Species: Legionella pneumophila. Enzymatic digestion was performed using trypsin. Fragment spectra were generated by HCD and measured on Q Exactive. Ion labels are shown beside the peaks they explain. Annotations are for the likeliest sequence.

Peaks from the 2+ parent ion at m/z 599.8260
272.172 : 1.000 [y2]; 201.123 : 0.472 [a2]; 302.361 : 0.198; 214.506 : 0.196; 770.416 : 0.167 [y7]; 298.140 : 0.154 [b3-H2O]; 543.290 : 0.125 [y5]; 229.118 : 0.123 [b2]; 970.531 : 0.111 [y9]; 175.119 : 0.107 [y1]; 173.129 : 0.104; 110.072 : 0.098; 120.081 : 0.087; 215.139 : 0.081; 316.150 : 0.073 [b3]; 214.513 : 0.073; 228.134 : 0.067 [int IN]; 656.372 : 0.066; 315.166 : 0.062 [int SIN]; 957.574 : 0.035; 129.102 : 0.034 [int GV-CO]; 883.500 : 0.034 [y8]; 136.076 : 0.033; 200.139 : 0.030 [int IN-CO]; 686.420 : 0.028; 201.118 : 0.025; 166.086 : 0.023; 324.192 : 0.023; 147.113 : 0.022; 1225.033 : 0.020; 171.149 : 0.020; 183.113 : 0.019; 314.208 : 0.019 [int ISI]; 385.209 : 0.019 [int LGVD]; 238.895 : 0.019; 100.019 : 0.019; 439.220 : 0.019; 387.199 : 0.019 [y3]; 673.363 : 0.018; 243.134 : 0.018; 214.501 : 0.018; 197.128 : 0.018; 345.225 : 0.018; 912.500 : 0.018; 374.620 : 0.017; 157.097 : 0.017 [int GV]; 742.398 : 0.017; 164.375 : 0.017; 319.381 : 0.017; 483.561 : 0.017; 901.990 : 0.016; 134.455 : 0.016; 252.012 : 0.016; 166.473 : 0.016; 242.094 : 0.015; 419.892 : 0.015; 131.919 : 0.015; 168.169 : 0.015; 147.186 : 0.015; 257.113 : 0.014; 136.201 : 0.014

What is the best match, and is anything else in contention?
1. DISINLGVDPR (99%)

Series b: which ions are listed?
b2 and b3.

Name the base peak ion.
The ion y2 gives the peak at m/z 272.172; it corresponds to the last 2 residues (PR), charge 1+.

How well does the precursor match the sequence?
Error in ppm: +1.7 (calculated m/z 599.8250).